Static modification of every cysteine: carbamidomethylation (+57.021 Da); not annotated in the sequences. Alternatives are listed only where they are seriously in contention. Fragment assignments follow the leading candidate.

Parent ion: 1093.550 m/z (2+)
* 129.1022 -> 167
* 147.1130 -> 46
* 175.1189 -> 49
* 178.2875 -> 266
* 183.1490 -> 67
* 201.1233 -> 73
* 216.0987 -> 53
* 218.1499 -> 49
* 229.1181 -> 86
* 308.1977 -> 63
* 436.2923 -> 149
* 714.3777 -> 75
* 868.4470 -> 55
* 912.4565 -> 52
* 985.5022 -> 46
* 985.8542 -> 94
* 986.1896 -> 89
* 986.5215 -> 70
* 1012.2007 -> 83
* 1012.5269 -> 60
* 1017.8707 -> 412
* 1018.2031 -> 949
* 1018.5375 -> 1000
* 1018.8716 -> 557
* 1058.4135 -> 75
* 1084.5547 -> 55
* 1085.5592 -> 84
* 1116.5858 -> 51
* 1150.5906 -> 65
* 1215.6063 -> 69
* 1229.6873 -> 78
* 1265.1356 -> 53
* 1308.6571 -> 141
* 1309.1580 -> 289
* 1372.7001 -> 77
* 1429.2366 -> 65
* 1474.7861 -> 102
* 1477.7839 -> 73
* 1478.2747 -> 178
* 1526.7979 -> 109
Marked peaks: 147.1130 (y1 +K), 218.1499 (y2 +A), 216.0987 (b2 +SQ), 129.1022 (y1-H2O), 201.1233 (y2-NH3), 1084.5547 (precursor-H2O^2)
Best hit: SQESLVSHEQMQVLQMIAK (prob. 0.55)

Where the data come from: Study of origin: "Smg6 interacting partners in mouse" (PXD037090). Source organism: Mus musculus. Sample details: material: chromatoid body from testis; genotype: control (Smg6 floxed, Ngn3-Cre negative); extract: DDX4 immunoprecipitation (chromatoid body isolation). The proteins were cleaved with trypsin. Instrument: LTQ Orbitrap Elite, HCD.